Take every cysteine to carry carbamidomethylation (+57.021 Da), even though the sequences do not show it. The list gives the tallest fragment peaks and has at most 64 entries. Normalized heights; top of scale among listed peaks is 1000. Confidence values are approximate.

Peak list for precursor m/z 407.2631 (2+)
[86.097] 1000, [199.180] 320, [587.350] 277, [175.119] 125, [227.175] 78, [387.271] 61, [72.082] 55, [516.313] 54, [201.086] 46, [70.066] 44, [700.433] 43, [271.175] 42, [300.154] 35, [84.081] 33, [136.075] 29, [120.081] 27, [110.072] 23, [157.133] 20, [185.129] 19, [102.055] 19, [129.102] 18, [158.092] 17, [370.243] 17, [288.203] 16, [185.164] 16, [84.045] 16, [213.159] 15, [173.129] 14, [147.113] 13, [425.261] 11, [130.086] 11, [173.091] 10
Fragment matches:
immonium L/I	86.10
a(2)	199.18
y(5)	587.35
y(1)	175.12
b(2)	227.18
y(3)	387.27
immonium V	72.08
y(4)	516.31
internal-AE	201.09
y(6)	700.43
y(2)-17	271.18
internal-AEV	300.15
internal-LA-28	157.13
internal-LA	185.13
immonium E	102.06
y(1)-17	158.09
y(3)-17	370.24
y(2)	288.20
internal-VL-28	185.16
immonium E-18	84.05
internal-VL	213.16
internal-AE-28	173.09
Match: LLAEVLR (prob. 99%)
Theoretical neutral mass: 812.5120 Da | Precursor mass error: -0.4 ppm | Share of listed intensity explained: 91% | Bonds covered: 6 of 6 | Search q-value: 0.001 | Neutral mass: 812.512 Da

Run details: Material from Glycine max was analysed. Sample details: material: leaf; setting: growth chamber, vermiculite; time: 28 days after planting. Enzyme used for proteolysis: trypsin. Instrument: Q Exactive HF.